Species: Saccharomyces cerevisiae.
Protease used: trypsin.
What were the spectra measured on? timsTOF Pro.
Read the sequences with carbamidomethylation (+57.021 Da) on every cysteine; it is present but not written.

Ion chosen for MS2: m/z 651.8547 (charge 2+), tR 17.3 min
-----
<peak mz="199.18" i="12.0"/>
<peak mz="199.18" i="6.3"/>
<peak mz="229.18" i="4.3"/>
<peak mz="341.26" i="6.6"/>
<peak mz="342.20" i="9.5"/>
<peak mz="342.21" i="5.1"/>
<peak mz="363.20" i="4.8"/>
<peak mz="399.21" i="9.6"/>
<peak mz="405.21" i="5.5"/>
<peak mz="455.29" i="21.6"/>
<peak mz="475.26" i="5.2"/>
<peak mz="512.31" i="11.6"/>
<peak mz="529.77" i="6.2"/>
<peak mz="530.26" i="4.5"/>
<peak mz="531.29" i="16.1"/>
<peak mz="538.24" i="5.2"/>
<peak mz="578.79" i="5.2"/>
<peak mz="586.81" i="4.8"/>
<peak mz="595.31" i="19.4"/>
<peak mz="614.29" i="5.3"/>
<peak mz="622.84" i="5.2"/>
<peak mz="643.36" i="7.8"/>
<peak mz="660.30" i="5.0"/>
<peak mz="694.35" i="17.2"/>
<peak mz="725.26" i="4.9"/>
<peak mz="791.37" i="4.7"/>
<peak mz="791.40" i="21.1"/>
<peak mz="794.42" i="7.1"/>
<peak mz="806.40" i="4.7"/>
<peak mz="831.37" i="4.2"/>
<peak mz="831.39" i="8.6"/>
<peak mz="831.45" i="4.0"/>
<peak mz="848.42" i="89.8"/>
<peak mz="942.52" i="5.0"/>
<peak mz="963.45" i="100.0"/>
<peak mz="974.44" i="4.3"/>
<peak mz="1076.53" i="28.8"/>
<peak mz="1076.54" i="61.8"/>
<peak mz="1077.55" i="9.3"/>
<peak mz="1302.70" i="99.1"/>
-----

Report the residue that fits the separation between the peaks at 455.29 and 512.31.
The observed gap, 57.02, agrees with the residue mass of glycine (G), 57.02.

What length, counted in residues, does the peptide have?
Residue count: 12.

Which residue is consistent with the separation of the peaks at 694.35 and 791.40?
The gap equals 97.05 and corresponds to proline (P), which has a residue mass of 97.05.

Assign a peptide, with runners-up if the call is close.
ILIDGPYGGIER
Match confidence: almost certain, 99%

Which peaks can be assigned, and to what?
963.45: y9
1302.70: parent
848.42: y8
1076.54: y10
455.29: b4
791.40: y7
595.31: y11^2+
694.35: y6
531.29: y5
512.31: b5
199.18: a2
529.77: y10-H2O^2+

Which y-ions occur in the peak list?
y5, y6, y7, y8, y9, y10 and y11.

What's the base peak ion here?
m/z 963.45 represents y9, namely the last 9 residues (DGPYGGIER), charge 1+.

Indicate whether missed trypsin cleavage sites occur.
No.